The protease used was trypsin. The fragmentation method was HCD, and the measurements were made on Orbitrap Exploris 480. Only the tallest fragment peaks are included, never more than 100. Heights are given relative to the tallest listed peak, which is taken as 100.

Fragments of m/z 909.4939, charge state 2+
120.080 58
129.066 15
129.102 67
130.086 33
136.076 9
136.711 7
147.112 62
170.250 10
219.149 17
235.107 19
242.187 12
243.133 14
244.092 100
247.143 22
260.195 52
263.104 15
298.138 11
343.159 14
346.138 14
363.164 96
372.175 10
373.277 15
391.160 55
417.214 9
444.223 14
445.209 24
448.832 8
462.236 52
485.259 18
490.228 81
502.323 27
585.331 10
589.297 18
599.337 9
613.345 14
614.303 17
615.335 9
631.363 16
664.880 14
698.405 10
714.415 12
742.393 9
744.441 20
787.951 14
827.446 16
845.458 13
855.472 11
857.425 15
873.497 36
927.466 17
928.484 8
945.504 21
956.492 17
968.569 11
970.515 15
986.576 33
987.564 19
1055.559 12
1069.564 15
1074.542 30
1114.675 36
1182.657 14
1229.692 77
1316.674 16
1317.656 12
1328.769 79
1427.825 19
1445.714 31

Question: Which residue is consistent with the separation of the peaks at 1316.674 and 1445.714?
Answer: Observed 129.040, residue mass 129.043, matched to glutamate (E).

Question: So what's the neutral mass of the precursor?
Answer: The m/z less the proton mass (1.00728), all multiplied by 2, is 1816.973 Da.

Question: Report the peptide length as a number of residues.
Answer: It contains 16 residues.

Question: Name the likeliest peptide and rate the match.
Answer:
1. GADFVVDKLELEEIIK (99%)

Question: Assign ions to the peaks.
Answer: 244.092 is b3, 363.164 is a4, 490.228 is b5, 1328.769 is y11, 1229.692 is y10, 129.102 is y1-18, 147.112 is y1, 120.080 is immonium F, 391.160 is b4, 462.236 is a5, 260.195 is y2, 1114.675 is y9, 873.497 is y7, 986.576 is y8, 130.086 is y1-17, 1445.714 is b13, 1074.542 is b10, 502.323 is y4, 247.143 is int. FV, 945.504 is b9, 744.441 is y6, 235.107 is int. DF-28, 1427.825 is y12, 589.297 is b6, 485.259 is int. LELE, 219.149 is int. FV-28, 1316.674 is b12, 827.446 is b15-18^2, 631.363 is y5, 373.277 is y3, 263.104 is int. DF, 129.066 is b2, 664.880 is y11^2, 613.345 is y5-18, 787.951 is y13^2, 243.133 is int. LE, 845.458 is y14^2, 242.187 is y2-18, 714.415 is y12^2, 968.569 is y8-18, 855.472 is y7-18, 372.175 is int. ELE, 928.484 is b9-17

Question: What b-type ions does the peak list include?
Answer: b2, b3, b4, b5, b6, b9, b10, b12 and b13.

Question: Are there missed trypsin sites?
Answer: 1, after K8.

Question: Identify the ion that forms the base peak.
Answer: The identity of the m/z 244.092 peak is b3: the first 3 residues (GAD), charge 1+.

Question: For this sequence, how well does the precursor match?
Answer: Referenced to the computed m/z of 909.4984, the error is -4.9 ppm.